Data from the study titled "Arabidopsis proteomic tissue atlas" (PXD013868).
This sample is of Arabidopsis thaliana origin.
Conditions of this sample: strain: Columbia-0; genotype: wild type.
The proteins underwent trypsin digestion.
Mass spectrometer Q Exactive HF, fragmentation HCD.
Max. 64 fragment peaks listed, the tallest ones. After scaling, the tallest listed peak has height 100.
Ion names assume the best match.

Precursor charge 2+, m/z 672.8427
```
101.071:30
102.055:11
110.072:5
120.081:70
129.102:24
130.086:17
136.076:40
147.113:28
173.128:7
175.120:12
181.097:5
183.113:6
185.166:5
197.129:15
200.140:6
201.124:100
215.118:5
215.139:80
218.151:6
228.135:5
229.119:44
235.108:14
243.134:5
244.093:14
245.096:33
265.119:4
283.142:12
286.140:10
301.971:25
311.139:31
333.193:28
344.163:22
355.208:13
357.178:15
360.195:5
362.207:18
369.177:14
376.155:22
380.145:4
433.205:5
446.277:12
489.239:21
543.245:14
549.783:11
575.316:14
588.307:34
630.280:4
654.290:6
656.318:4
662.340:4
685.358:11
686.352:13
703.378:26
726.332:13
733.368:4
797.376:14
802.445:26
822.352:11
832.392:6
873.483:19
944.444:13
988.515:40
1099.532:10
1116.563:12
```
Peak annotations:
y(1) +K	147.113
y(2) +W	333.193
y(3) +L	446.277
y(4) +E	575.316
y(5) +Q	703.378
y(6) +V	802.445
y(7) +A	873.483
y(8) +D	988.515
y(9) +Q	1116.563
b(2) +DL	229.119
b(3) +Q	357.178
b(5) +DA	543.245
y(1)-H2O	129.102
y(1)-NH3	130.086
y(5)-NH3	686.352
y(9)-H2O 2+	549.783
a(2)	201.124
internal DAV	286.140
Imm-Q	101.071
Imm-E	102.055
Suggested sequence: DLQDAVQELWK
Probability: 0.99
Lower-ranked matches: none close
PTMs: none; Formula: C60H93N15O20; Monoisotopic mass: 1343.6721 Da; Mass error: -1.0 ppm; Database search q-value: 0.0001; Stretches of unproven order: D1-L2